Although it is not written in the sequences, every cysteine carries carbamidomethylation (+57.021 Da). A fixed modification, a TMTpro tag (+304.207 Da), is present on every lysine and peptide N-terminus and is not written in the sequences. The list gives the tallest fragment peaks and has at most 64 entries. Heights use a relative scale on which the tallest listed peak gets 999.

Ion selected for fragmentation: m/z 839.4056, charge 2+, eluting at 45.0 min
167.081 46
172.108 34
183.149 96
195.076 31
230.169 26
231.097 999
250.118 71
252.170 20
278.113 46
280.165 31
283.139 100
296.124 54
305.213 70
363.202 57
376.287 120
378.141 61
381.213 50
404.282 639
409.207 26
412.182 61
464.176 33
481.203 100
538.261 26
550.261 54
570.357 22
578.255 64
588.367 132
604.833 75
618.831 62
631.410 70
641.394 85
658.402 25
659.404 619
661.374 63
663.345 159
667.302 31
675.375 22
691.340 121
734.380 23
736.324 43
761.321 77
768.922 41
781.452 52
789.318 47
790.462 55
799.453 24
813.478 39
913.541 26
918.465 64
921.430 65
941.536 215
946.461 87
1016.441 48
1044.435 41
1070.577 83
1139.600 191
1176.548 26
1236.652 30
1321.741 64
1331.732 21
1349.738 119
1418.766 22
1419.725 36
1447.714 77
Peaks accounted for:
- 231.097: y2
- 404.282: b1
- 588.367: b3
- 659.404: b4
- 813.478: b6
- 941.536: b7
- 1070.577: b8
- 1447.714: b11
- 921.430: y9-H3PO4
- 1176.548: y12-H3PO4
- 570.357: b3-H2O
- 641.394: b4-H2O
- 1139.600: b9-H3PO4
- 1236.652: b10-H3PO4
- 1349.738: b11-H3PO4
- 376.287: a1
- 631.410: a4
- 913.541: a7
- 1419.725: a11
- 283.139: internal PGQ
- 378.141: internal S[+79.9663]PI
- 412.182: internal PGQE
- 538.261: internal PSAPGQ
- 305.213: tag ion
Proposed peptide: VPSAPGQES[+79.9663]PIPD - 99%
Modifications: phosphorylation on S9 | Share of listed intensity explained: 65% | Bond coverage: 7 of 12 | From protein: Microtubule-associated protein 1A (MAP1A, P78559) | Residues: 1810-1822 | Stretches of unproven order: P2-S3, P5-G6, S9-I11, P12-D13

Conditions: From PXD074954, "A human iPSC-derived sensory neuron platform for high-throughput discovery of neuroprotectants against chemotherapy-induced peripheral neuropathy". The origin of the sample is Homo sapiens. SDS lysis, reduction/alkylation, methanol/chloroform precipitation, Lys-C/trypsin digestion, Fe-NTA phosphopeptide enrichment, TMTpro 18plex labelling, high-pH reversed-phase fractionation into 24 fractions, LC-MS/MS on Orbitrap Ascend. Recorded for this sample: run type: fraction series; extract: Fe-NTA phosphopeptide enrichment; fraction: 18. Protease for the digest: trypsin. Tandem mass spectra were obtained on Orbitrap Ascend by means of HCD fragmentation.